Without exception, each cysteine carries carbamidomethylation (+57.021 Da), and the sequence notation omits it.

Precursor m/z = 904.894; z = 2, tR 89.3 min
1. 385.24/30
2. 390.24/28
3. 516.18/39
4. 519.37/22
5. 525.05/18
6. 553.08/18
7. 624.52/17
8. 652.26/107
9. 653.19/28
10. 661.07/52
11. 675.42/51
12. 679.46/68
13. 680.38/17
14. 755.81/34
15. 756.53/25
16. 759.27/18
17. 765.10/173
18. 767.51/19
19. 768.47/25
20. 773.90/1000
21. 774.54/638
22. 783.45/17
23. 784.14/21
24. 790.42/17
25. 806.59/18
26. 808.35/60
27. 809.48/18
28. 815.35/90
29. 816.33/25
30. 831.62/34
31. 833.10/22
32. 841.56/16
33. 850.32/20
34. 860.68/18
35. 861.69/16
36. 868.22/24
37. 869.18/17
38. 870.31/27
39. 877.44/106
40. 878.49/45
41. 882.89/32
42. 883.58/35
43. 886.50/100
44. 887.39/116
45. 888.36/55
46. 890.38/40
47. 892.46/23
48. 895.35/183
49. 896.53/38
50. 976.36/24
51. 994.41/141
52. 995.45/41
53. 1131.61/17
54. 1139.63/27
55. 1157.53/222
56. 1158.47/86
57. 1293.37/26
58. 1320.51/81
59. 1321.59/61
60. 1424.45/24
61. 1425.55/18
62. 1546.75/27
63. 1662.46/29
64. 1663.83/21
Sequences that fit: {"FDPEYYVSEYMTHK": "firm"}
Modified residues: none | Elemental formula: C84H113N17O26S | Monoisotopic mass: 1807.7763 Da | Matched intensity: 62% | Protein: Protein SHQ1 (SHQ1, P40486) | Location: 216-229 | Protein's organism: Saccharomyces cerevisiae | Precursor neutral mass: 1807.773 Da
What each peak is:
mz,ion
385.24,y3
516.18,y4
679.46,y5
808.35,y6
895.35,y7
994.41,y8
1157.53,y9
1320.51,y10
1546.75,y12
773.90,y12^2
652.26,b5
815.35,b6
1293.37,b10
1424.45,b11
877.44,y7-H2O
976.36,y8-H2O
1139.63,y9-H2O
765.10,y12-H2O^2
653.19,b5 13C
680.38,y5 13C
809.48,y6 13C
816.33,b6 13C
878.49,y7-H2O 13C
896.53,y7 13C
995.45,y8 13C
1158.47,y9 13C
1321.59,y10 13C
1425.55,b11 13C

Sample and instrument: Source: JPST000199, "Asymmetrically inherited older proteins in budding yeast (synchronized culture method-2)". The sample comes from Saccharomyces cerevisiae. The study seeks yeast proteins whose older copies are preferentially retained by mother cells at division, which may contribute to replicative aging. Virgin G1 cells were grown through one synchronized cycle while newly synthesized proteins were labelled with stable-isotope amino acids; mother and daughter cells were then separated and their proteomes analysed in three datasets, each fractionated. Recorded for this sample: run type: fraction series; material: daughter cells; time: one synchronized cell cycle from virgin G1 cells; fraction: 5. The peptides come from proteins digested with trypsin. Instrument for these spectra: LTQ Orbitrap. Fragment m/z values are accurate only to about 0.5.